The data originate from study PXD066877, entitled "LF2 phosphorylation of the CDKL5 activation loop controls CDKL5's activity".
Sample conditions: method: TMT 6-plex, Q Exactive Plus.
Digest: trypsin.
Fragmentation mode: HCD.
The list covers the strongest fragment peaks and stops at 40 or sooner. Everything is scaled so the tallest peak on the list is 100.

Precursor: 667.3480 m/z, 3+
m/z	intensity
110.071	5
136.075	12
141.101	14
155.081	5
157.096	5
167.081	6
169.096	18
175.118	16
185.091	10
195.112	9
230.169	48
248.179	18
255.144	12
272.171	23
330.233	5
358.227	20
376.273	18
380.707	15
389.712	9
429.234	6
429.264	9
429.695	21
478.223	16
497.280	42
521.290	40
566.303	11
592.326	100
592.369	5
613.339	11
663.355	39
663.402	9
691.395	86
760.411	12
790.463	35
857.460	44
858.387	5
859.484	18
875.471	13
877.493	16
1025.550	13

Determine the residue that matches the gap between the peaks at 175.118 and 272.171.
The spacing comes out at 97.053. That corresponds to proline (P), residue mass 97.053.

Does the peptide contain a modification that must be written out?
The answer is yes: a TMT 6/10/11-plex tag on the N-terminus and phosphorylation on S12.

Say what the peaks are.
175.118 is y(1), 272.171 is y(2), 497.280 is y(4), 858.387 is y(7), 429.695 is y(7)^2+, 478.223 is y(8)^2+, 358.227 is b(1), 521.290 is b(2), 592.326 is b(3), 691.395 is b(4), 790.463 is b(5), 877.493 is b(6), 255.144 is y(2)-NH3, 566.303 is y(5)-H3PO4, 663.355 is y(6)-H3PO4, 760.411 is y(7)-H3PO4, 380.707 is y(7)-H3PO4^2+, 857.460 is y(8)-H3PO4, 429.234 is y(8)-H3PO4^2+, 1025.550 is y(10)-H3PO4, 859.484 is b(6)-H2O, 330.233 is a(1), 663.402 is a(4), 141.101 is PA-CO internal, 157.096 is SP-CO internal, 167.081 is SP-H2O internal, 169.096 is PA internal, 185.091 is SP internal, 195.112 is PP internal, 136.075 is imm Y, 230.169 is tag ion

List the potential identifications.
(tmt)-QYAVVSPAPPPS(ph)PQPR, probability 0.99

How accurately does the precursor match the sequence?
The calculated m/z is 667.3450, so the error is +4.5 ppm.

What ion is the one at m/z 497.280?
It is y(4) at m/z 497.280: the last 4 residues (PQPR), charge 1+.

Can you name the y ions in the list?
y1, y2, y4, y7 and y8.

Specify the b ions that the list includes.
b1, b2, b3, b4, b5 and b6.